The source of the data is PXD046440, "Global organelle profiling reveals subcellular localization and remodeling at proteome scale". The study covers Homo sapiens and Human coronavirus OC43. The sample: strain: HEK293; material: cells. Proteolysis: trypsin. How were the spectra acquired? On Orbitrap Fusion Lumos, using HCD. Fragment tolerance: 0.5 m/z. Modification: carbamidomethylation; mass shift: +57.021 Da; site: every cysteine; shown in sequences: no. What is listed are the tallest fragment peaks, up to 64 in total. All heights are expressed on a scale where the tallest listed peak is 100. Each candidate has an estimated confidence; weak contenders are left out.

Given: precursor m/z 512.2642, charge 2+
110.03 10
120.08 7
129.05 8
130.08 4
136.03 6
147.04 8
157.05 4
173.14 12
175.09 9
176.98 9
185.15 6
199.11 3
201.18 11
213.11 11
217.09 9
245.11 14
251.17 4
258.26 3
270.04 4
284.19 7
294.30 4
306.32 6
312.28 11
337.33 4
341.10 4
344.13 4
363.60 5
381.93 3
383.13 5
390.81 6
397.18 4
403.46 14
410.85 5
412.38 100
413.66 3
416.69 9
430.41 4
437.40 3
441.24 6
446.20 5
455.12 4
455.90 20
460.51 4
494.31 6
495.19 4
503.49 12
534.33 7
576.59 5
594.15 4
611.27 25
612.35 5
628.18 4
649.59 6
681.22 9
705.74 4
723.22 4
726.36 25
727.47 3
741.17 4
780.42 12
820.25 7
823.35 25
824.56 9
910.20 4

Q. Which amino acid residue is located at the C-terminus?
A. R, arginine.

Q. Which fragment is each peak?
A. y1 = 175.09, y2 = 312.28, y3 = 441.24, y5 = 611.27, y6 = 726.36, y7 = 823.35, y7²⁺ = 412.38, y8²⁺ = 455.90, b2 = 201.18, y1-H2O = 157.05, a2 = 173.14, a3 = 270.04, parent-H2O²⁺ = 503.49, imm. H = 110.03, y5+i = 612.35, y6+i = 727.47

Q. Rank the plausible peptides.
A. LSPDGLEHR, 0.99

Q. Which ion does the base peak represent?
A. Peak at m/z 412.38, assigned y7²⁺: the last 7 residues (PDGLEHR), charge 2+.

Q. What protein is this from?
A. Mitogen-activated protein kinase kinase kinase 21 (MAP3K21, Q5TCX8, Homo sapiens), residues 649 to 657.

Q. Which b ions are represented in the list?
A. b2.